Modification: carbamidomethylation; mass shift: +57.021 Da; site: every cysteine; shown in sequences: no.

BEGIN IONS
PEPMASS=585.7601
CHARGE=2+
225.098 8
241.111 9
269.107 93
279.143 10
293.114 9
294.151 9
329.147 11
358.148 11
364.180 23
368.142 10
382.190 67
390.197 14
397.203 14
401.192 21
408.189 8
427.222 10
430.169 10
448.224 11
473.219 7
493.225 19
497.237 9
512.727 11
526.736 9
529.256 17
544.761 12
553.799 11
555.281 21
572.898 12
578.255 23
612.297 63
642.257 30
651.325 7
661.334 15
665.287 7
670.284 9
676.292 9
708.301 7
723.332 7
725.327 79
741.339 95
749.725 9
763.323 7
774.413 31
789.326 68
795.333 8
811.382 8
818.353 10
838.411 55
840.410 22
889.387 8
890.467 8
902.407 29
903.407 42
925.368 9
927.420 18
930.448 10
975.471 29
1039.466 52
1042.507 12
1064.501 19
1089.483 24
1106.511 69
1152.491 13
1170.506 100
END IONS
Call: MHIFSM[Oxidation]NM[Oxidation]K
Estimated probability: 99%
Modified residues: oxidation on M6 and oxidation on M8; Chemical formula: C49H79N13O14S3; Calculated monoisotopic mass: 1169.5032 Da; Mass error: +2.1 ppm; Explained intensity: 47%; Bonds covered: 6 of 8; Source protein: SUMO-activating enzyme subunit 2 (Uba2, Q9Z1F9); Residues: 361-369; Taxon: Mus musculus
Labelled peaks: 294.151 -> y2, 408.189 -> y3, 642.257 -> y5, 789.326 -> y6, 902.407 -> y7, 1039.466 -> y8, 269.107 -> b2, 382.190 -> b3, 529.256 -> b4, 763.323 -> b6, 578.255 -> y5-64, 725.327 -> y6-64, 838.411 -> y7-64, 975.471 -> y8-64, 364.180 -> b3-18, 241.111 -> a2, 1170.506 -> parent

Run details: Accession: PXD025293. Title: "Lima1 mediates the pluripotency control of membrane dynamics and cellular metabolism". Sample: Mus musculus. Sample details: treatment: proximity-dependent biotinylation of Lima1 interactors; extract: anti-biotin antibody enrichment of biotinylated peptides. The digest was prepared with trypsin. MS/MS acquired on timsTOF Pro. Fragments with a clear isotope pattern were recalculated as singly charged ions.